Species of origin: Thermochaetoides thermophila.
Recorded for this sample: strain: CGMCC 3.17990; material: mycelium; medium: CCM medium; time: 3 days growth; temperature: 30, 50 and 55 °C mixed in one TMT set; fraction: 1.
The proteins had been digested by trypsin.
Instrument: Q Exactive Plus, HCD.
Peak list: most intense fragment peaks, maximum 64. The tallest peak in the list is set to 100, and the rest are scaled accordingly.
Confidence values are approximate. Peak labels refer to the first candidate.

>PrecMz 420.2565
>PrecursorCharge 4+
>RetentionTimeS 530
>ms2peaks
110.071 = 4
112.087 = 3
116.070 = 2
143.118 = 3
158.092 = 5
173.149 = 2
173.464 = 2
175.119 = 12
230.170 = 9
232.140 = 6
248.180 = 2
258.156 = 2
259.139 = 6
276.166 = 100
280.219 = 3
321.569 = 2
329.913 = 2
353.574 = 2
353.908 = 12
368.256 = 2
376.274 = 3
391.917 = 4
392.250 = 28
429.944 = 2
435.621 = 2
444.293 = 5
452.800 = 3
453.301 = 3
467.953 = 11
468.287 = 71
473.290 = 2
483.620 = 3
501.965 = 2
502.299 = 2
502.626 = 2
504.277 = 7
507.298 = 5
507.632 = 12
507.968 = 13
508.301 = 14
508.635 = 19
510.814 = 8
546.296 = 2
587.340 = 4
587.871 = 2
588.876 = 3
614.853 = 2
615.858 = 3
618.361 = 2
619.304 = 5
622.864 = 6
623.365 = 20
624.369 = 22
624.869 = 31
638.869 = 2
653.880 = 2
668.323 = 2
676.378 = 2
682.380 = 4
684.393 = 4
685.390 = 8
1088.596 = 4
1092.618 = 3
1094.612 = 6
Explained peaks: 112.087 is imm. R-NH3, 158.092 is y(1)-NH3, 175.119 is y(1), 230.170 is intact tag, 258.156 is y(2)-H2O, 259.139 is y(2)-NH3, 276.166 is y(2), 353.908 is b(3)^3, 392.250 is b(4)^3, 429.944 is b(5)^3, 468.287 is b(6)^3, 473.290 is int(K[TMT6plex]D), 501.965 is b(7)^3, 502.299 is b(7)^3+i, 504.277 is y(4), 546.296 is y(7)^2, 587.871 is b(4)^2, 619.304 is y(5)
Leading candidate: [TMT6plex]-K[TMT6plex]K[TMT6plex]DDLDTR (98%)
Chemical formula: C64[13C]12H131N16[15N]3O22; Error: -3.6 ppm; Matched intensity: 50%; Bonds covered: 6 of 7; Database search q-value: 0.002; Protein match: Brix domain-containing protein (CTHT_0004820, G0RXZ3); Residues: 305-312; Species: Chaetomium thermophilum; Residues whose order the peaks leave open: K2-D3